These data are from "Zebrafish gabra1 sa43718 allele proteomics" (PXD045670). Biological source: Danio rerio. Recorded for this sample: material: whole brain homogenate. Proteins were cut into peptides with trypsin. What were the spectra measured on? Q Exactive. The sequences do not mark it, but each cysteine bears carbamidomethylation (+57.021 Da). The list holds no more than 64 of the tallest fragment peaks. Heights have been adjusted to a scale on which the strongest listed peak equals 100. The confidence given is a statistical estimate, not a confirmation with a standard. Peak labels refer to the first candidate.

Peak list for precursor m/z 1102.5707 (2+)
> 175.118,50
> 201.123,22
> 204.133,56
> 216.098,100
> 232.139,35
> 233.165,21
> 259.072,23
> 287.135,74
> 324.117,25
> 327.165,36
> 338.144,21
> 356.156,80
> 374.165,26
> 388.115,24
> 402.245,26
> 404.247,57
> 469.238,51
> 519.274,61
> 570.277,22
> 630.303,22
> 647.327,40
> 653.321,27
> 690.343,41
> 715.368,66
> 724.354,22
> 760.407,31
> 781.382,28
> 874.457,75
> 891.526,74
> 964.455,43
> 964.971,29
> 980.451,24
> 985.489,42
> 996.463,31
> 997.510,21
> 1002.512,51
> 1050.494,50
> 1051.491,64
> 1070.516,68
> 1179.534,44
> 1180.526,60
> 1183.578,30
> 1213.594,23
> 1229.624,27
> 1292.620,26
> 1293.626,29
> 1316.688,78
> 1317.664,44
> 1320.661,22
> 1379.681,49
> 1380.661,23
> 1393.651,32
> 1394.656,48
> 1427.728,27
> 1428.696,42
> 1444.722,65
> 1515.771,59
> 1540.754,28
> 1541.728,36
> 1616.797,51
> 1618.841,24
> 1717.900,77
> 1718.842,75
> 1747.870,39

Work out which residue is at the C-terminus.
Lysine (K).

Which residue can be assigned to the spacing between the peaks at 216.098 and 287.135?
The interval measures 71.037 and matches alanine (A), residue mass 71.037.

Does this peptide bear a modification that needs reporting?
No, none to report.

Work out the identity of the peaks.
204.13: y2+ +GK, 404.25: y4+ +SL, 519.27: y5+ +D, 647.33: y6+ +Q, 760.41: y7+ +L, 874.46: y8+ +N, 1002.51: y9+ +Q, 1229.62: y11+ +QV, 1316.69: y12+ +S, 1515.77: y14+ +AQ, 1616.80: y15+ +T, 1717.90: y16+ +T, 216.10: b2+ +SQ, 287.14: b3+ +A, 374.17: b4+ +S, 1444.72: b14+, 630.30: y6-NH3+, 985.49: y9-NH3+, 1427.73: y13-NH3+, 356.16: b4-H2O+, 469.24: b5-H2O+, 570.28: b6-H2O+, 1540.75: b15-NH3+, 201.12: internal SI

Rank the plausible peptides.
#1 SQASITTAQSQVQNLQDSLGK: probable